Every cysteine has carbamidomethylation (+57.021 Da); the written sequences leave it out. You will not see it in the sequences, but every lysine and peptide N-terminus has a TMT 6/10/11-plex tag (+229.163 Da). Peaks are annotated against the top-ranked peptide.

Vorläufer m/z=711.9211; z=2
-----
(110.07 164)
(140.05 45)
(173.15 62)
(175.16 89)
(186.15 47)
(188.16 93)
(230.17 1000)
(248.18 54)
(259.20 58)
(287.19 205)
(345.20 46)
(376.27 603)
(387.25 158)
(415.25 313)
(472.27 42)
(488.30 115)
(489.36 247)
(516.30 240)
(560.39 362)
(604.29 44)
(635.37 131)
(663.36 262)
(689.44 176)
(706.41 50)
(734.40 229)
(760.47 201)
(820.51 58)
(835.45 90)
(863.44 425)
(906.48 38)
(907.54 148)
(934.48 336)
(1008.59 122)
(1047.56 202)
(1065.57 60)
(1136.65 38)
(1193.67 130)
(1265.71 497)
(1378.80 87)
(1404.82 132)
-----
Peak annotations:
y(1) +K: 376.27
y(2) +L: 489.36
y(3) +A: 560.39
y(4) +E: 689.44
y(5) +A: 760.47
y(6) +F: 907.54
y(7) +T: 1008.59
y(8) +Q: 1136.65
b(1) +G: 287.19
b(2) +Q: 415.25
b(3) +T: 516.30
b(4) +F: 663.36
b(5) +A: 734.40
b(6) +E: 863.44
b(7) +A: 934.48
b(8) +L: 1047.56
a(1): 259.20
a(2): 387.25
a(3): 488.30
a(4): 635.37
a(5): 706.41
a(6): 835.45
a(7): 906.48
intact tag: 230.17
Potential peptides:
1. GQTFAEALK | firm
Modifications: only the fixed ones | Share of listed intensity explained: 78% | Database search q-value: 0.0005 | Source protein: Peptidase A1 domain-containing protein (NEMVEDRAFT_v1g81470, A7RH56) | Residues: 137-145 | Taxon: Nematostella vectensis | Stretches of unproven order: none

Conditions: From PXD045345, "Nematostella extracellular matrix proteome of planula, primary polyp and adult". The specimen is from Nematostella vectensis. Sample details: material: decellularized mesoglea (extracellular matrix). The proteins were cleaved with trypsin. Instrument of acquisition: Q Exactive.